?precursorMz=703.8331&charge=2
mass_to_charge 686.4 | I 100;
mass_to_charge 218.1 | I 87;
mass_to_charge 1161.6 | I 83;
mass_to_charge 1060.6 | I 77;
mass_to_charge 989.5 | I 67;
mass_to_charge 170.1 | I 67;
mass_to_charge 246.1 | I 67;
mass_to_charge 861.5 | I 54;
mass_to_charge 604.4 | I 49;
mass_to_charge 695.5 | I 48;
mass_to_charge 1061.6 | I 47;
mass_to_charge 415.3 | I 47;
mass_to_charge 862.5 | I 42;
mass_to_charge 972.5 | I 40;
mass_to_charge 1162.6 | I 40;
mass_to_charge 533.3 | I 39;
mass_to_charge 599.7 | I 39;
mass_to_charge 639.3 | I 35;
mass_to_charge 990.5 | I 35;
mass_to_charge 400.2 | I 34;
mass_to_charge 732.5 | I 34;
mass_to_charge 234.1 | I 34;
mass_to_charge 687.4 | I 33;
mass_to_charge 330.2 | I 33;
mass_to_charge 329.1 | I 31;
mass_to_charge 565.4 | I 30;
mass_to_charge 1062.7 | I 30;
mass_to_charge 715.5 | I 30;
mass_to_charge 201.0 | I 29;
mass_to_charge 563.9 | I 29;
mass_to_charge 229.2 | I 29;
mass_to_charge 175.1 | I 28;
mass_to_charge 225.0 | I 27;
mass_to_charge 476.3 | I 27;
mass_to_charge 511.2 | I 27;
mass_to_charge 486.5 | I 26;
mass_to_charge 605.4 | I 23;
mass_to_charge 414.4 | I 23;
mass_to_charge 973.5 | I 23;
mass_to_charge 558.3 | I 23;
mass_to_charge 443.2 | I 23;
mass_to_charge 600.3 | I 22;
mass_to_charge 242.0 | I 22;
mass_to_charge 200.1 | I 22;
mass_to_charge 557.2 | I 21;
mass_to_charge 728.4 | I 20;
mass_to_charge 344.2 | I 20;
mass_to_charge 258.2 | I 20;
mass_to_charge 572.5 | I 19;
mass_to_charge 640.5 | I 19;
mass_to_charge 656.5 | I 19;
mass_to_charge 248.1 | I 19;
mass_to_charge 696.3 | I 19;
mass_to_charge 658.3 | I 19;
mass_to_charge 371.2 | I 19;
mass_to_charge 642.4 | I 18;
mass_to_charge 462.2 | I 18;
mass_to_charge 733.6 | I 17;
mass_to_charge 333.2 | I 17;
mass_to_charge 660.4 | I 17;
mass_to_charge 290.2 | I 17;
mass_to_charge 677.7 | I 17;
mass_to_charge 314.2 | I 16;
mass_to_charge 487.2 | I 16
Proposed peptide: NMTAEQQAAEVSK
Confidence in the match: weak, 45%
Competing matches: NMTAQEQAAEVSK (weak, 45%)
Different peptides fit this precursor.
Annotated peaks, taking the likeliest candidate: y2 234.1, y3 333.2, y4 462.2, y5 533.3, y6 604.4, y7 732.5, y9 989.5, y10 1060.6, y11 1161.6, b2 246.1, y11-H2O^2 572.5, b2-NH3 229.2, b3-H2O 329.1, b3-NH3 330.2, b4-H2O 400.2, b6-NH3 658.3, a2 218.1, y6 iso1 605.4, y7 iso1 733.6, y9 iso1 990.5, y10 iso1 1061.6, y11 iso1 1162.6

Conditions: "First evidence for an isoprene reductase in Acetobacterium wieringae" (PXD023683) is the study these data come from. The protease used was trypsin. Fragmentation was carried out by HCD, with Orbitrap Fusion Lumos as the instrument. The fragment scans are low resolution (about ±0.5 m/z).